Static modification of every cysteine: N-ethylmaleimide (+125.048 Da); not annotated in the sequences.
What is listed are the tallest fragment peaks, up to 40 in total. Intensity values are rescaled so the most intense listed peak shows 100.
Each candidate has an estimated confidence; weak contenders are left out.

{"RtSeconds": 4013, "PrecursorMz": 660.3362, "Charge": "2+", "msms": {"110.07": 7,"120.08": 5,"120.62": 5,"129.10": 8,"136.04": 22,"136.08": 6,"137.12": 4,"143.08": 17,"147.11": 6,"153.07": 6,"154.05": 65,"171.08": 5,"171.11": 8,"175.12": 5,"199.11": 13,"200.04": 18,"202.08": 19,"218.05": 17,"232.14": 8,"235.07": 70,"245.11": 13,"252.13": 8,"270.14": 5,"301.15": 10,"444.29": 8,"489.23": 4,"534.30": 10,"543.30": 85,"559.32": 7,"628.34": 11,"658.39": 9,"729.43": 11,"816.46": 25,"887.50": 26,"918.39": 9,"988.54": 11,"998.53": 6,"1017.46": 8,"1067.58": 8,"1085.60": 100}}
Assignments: 175.12 [y1 +R], 232.14 [y2 +G], 444.29 [y4 +LV], 559.32 [y5 +D], 658.39 [y6 +V], 729.43 [y7 +A], 816.46 [y8 +S], 887.50 [y9 +A], 988.54 [y10 +T], 1085.60 [y11 +P], 543.30 [y11++], 235.07 [b2 +SM[+15.9949]], 1067.58 [y11-H2O], 534.30 [y11-H2O++], 171.08 [b2-CH4SO], 628.34 [precursor-CH4SO++], 171.11 [internal AV], 199.11 [internal PT], 252.13 [internal PTA-H2O], 270.14 [internal PTA]
Suggested sequence: SM[+15.9949]PTASAVDLVGR
Assignment confidence: confident
Mods: oxidation on M2 | Precursor mass error: +2.1 ppm | Bonds covered: 10 of 12 | Protein's organism: Drosophila melanogaster | Precursor neutral mass: 1318.658 Da | Order not fixed by the main ion series: S1-M2, L10-V11

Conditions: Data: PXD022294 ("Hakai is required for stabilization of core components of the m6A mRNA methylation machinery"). The analysed material came from Drosophila melanogaster. Recorded for this sample: strain: S2R+; material: cells; silac mix: Hakai knockdown (heavy) vs lacZ control knockdown (light), forward. The peptides come from proteins digested with trypsin. MS/MS on Q Exactive Plus, fragmentation by HCD.